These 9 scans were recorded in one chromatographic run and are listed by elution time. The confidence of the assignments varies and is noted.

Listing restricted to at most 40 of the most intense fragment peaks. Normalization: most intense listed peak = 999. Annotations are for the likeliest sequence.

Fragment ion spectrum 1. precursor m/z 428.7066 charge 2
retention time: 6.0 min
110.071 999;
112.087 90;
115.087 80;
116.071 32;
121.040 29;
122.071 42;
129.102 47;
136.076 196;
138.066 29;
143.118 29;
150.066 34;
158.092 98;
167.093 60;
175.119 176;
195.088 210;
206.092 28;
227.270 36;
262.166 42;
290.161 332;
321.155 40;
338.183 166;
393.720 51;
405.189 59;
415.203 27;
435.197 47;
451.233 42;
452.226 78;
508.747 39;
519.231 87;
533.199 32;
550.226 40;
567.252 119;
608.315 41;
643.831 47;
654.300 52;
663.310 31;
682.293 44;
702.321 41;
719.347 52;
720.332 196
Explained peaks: none made
Best match: no confident match
Observed mass: 855.399 Da

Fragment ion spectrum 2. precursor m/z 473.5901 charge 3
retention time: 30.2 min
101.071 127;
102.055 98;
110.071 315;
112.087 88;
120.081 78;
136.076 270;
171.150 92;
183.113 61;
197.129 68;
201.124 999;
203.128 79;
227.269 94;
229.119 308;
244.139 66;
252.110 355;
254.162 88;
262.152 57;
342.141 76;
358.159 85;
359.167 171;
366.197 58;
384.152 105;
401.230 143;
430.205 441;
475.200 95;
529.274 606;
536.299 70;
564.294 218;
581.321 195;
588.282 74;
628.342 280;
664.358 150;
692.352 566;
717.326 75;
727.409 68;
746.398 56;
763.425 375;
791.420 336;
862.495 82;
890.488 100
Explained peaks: 262.152 -> y2 +SR, 359.167 -> y3 +D(-h2o), 430.205 -> y4 +A, 529.274 -> y5 +V, 628.342 -> y6 +V, 727.409 -> y7 +V, 254.162 -> b2 +RP, 401.230 -> b3 +F, 564.294 -> b4 +Y, 692.352 -> b5 +Q, 791.420 -> b6 +V, 890.488 -> b7 +V, 244.139 -> y2-H2O, 342.141 -> y3-NH3, 536.299 -> a4, 664.358 -> a5, 763.425 -> a6, 862.495 -> a7, 101.071 -> immonium Q, 112.087 -> immonium R-NH3, 120.081 -> immonium F, 136.076 -> immonium Y
Best match: RPFYQVVVAD(-h2o)SR (moderate) or RPFYQVVVADS(-h2o)R (very weak)
The site of the modification is ambiguous.
Observed mass: 1417.748 Da

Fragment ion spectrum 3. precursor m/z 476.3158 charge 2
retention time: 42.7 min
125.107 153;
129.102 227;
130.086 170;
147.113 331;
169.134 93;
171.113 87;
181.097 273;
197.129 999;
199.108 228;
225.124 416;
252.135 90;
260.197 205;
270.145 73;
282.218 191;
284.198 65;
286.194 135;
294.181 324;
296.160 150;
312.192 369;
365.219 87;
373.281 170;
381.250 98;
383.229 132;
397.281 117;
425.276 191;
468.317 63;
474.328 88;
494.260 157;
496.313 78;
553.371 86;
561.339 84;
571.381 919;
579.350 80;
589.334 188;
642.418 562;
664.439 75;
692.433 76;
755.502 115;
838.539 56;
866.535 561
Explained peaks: 147.113 -> y1 +K, 260.197 -> y2 +L, 373.281 -> y3 +L, 474.328 -> y4 +T, 571.381 -> y5 +P, 286.194 -> y5++, 642.418 -> y6 +A, 755.502 -> y7 +I, 838.539 -> y8 +T(-h2o), 197.129 -> b2 +LT(-h2o), 381.250 -> b4 +IA, 579.350 -> b6 +PT, 692.433 -> b7 +L, 129.102 -> y1-H2O, 130.086 -> y1-NH3, 553.371 -> y5-H2O, 561.339 -> b6-H2O, 169.134 -> a2, 282.218 -> a3, 664.439 -> a7, 171.113 -> int(PT-CO), 181.097 -> int(PT-H2O), 199.108 -> int(PT), 252.135 -> int(APT-H2O), 270.145 -> int(APT), 294.181 -> int(PTL-H2O), 312.192 -> int(PTL), 365.219 -> int(T(-h2o)IAP), 383.229 -> int(IAPT), 425.276 -> int(PTLL)
Best match: LT(-h2o)IAPTLLK (strong)
Precursor mass error: +0.6 ppm
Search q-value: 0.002
Observed mass: 950.617 Da
Stretches of unproven order: none

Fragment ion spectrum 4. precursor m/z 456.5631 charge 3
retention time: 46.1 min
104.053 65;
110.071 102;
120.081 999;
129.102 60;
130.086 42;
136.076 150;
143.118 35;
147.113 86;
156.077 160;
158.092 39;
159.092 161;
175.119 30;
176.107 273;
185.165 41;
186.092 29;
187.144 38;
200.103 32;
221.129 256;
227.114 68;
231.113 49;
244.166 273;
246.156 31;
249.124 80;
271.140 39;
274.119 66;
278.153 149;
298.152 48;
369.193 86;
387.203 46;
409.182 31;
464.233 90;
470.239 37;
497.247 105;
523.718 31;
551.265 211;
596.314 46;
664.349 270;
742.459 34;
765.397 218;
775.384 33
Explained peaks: 156.077 -> y1 +H, 227.114 -> y2 +A, 298.152 -> y3 +A, 497.247 -> y5 +AQ, 596.314 -> y6 +V, 409.182 -> y4-NH3, 158.092 -> a2, 104.053 -> immonium M, 110.071 -> immonium H
Best match: NADGLGMLVAQAAH (strong)
Precursor mass error: +0.8 ppm
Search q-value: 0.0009
Observed mass: 1366.667 Da
Stretches of unproven order: N1-L8, A10-Q11

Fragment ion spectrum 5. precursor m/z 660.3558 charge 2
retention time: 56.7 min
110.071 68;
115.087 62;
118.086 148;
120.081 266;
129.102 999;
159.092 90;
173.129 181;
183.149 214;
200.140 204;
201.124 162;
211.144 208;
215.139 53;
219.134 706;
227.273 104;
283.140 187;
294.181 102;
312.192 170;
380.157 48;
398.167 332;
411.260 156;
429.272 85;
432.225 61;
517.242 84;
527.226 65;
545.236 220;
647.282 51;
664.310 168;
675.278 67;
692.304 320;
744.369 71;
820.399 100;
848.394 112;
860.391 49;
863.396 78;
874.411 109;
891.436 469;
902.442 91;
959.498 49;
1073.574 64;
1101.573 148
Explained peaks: 118.086 -> y1 +V, 219.134 -> y2 +T, 429.272 -> y4 +PL, 200.140 -> b2 +AK, 744.369 -> b7, 891.436 -> b8 +F, 1101.573 -> b10 +PL, 201.124 -> y2-H2O, 411.260 -> y4-H2O, 874.411 -> b8-NH3, 1073.574 -> a10, 283.140 -> int(PGQ), 294.181 -> int(PLT-H2O), 312.192 -> int(PLT), 398.167 -> int(PGQD), 545.236 -> int(PGQDF), 692.304 -> int(PGQDFF), 120.081 -> immonium F
Best match: AKPGQDFFPLTV (strong)
Precursor mass error: +3.7 ppm
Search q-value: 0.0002
Observed mass: 1318.697 Da
Stretches of unproven order: A1-K2, P3-F7, P9-L10

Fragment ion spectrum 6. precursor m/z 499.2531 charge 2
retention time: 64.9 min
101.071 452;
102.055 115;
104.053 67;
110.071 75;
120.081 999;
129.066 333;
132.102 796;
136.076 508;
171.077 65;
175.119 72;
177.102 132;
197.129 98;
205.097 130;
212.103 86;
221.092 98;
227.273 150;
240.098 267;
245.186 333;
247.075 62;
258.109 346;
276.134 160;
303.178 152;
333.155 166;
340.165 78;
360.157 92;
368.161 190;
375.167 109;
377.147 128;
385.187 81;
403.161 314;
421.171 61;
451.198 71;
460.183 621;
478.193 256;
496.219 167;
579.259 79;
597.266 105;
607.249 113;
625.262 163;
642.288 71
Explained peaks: 132.102 -> y1 +L, 245.186 -> y2 +L, 258.109 -> b2 +EQ, 421.171 -> b3 +Y, 478.193 -> b4 +G, 625.262 -> b5 +F, 240.098 -> b2-H2O, 403.161 -> b3-H2O, 460.183 -> b4-H2O, 607.249 -> b5-H2O, 102.055 -> a1, 597.266 -> a5, 177.102 -> int(GF-CO), 205.097 -> int(GF), 221.092 -> int(YG), 276.134 -> int(FQ), 333.155 -> int(GFQ), 368.161 -> int(YGF), 496.219 -> int(QYGF), 101.071 -> immonium Q, 120.081 -> immonium F, 136.076 -> immonium Y
Best match: EQYGFQLL (very strong)
Precursor mass error: +0.0 ppm
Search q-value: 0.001
Observed mass: 996.492 Da
Stretches of unproven order: E1-Q2

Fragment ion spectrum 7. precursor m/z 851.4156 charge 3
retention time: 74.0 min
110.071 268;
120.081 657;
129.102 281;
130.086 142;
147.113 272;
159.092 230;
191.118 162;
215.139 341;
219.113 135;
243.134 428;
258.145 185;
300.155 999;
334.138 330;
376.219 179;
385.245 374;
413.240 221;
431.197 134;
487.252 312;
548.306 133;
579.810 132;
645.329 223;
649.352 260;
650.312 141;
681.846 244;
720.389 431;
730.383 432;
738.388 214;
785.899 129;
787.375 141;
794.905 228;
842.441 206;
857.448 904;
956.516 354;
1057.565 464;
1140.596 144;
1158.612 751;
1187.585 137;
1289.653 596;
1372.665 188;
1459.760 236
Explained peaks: 147.113 -> y1 +K, 487.252 -> y4 +PNE, 650.312 -> y5 +Y, 787.375 -> y6 +H, 1187.585 -> y10, 1372.665 -> y12 +AN, 219.113 -> b2 +FA, 334.138 -> b3 +D, 129.102 -> y1-H2O, 130.086 -> y1-NH3, 258.145 -> y2-H2O, 191.118 -> a2, 300.155 -> int(LGE), 110.071 -> immonium H, 120.081 -> immonium F, 159.092 -> immonium W
Best match: FADFWLGETIANGPFVHYPNEK (strong)
Precursor mass error: +3.0 ppm
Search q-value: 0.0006
Observed mass: 2551.225 Da
Stretches of unproven order: F1-A2, F4-I10, A11-N12, G13-V16, P19-E21

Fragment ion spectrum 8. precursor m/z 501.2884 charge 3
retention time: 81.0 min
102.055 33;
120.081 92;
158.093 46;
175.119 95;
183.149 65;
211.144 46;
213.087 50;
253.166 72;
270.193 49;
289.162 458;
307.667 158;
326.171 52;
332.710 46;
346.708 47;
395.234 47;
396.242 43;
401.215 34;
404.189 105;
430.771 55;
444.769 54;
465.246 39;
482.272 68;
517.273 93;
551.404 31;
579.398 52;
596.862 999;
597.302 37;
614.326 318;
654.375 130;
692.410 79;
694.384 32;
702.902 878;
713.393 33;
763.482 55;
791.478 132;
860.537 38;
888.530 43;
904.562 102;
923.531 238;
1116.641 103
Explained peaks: 175.119 -> y1 +R, 289.162 -> y3 +GG, 404.189 -> y4 +D, 517.273 -> y5 +L, 614.326 -> y6 +P, 307.667 -> y6++, 713.393 -> y7 +V, 923.531 -> y9 +PL, 596.862 -> y11++ +LR, 654.375 -> y12++ +D, 702.902 -> y13++ +P, 395.234 -> b7++, 888.530 -> b8 +V, 444.769 -> b8++, 158.093 -> y1-NH3, 597.302 -> y6-NH3, 694.384 -> y13-NH3++, 860.537 -> a8, 183.149 -> int(PL-CO), 211.144 -> int(PL), 213.087 -> int(PD), 270.193 -> int(LR), 326.171 -> int(PDL), 482.272 -> int(PDLR), 692.410 -> int(PDLRPL)
Best match: PPDLRPLVPLDGGR (very strong)
Precursor mass error: +1.4 ppm
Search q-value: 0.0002
Observed mass: 1500.843 Da
Stretches of unproven order: L4-R5, P6-L7

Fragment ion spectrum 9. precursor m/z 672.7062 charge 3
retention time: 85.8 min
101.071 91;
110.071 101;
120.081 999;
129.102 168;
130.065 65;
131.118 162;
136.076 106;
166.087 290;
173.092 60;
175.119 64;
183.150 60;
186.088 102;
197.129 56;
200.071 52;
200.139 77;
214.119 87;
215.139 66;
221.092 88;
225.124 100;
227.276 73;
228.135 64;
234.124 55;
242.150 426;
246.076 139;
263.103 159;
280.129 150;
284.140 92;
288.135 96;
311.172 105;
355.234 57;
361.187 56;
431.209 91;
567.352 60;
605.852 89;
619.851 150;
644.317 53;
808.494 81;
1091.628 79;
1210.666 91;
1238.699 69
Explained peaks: 166.087 -> y1 +F, 280.129 -> y2 +N, 242.150 -> b2 +IQ, 355.234 -> b3 +L, 808.494 -> b7, 1091.628 -> b9 +PW, 1238.699 -> b10 +F, 619.851 -> b10++, 263.103 -> y2-NH3, 225.124 -> b2-NH3, 173.092 -> int(TA), 186.088 -> int(AN), 197.129 -> int(LT-H2O), 200.139 -> int(NL-CO), 214.119 -> int(VN), 215.139 -> int(LT), 228.135 -> int(NL), 284.140 -> int(PW), 361.187 -> int(FVN), 431.209 -> int(PWF), 644.317 -> int(PWFVN), 101.071 -> immonium Q, 120.081 -> immonium F
Best match: IQLDKPLPWFVNLTANF (strong)
Precursor mass error: +4.3 ppm
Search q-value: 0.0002
Observed mass: 2015.097 Da
Stretches of unproven order: I1-Q2, D4-L7, P8-W9, V11-A15

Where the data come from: Protease used: trypsin. Fragmentation used: HCD.